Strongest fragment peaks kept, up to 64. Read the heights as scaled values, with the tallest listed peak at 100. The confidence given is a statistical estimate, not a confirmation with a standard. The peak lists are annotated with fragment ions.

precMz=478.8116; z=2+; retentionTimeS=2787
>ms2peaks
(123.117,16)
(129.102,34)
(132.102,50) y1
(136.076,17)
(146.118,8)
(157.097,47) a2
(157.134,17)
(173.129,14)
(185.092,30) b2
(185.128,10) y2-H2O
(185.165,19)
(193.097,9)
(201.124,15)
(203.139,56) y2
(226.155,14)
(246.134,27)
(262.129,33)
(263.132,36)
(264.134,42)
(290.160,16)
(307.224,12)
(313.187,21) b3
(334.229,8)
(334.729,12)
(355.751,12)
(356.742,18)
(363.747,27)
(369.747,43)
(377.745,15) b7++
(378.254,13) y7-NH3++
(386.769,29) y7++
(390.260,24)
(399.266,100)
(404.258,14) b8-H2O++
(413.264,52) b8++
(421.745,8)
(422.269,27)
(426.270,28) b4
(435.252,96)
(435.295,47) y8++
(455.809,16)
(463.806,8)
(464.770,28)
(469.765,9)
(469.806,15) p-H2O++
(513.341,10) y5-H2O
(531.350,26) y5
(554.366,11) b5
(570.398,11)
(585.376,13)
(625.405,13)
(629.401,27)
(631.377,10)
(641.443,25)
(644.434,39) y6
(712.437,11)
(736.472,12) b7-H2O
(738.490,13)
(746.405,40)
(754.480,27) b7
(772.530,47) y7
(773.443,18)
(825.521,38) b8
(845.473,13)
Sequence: SPKIKSLAI (confidence 0.99)
PTMs: none | Matched intensity: 40% | Cleavages seen: 7 of 8 | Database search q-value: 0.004 | Protein: Serine/threonine-protein kinase ATR (ATR, Q13535) | Residues: 241-249 | Taxon: Homo sapiens | Stretches of unproven order: S6-L7

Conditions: Species of origin: Homo sapiens. The sample: extract: HLA-I bound peptides (immunoprecipitation). A protease was not used on the sample before the peptides were measured. Spectra were acquired by HCD fragmentation; the instrument was Orbitrap Fusion Lumos.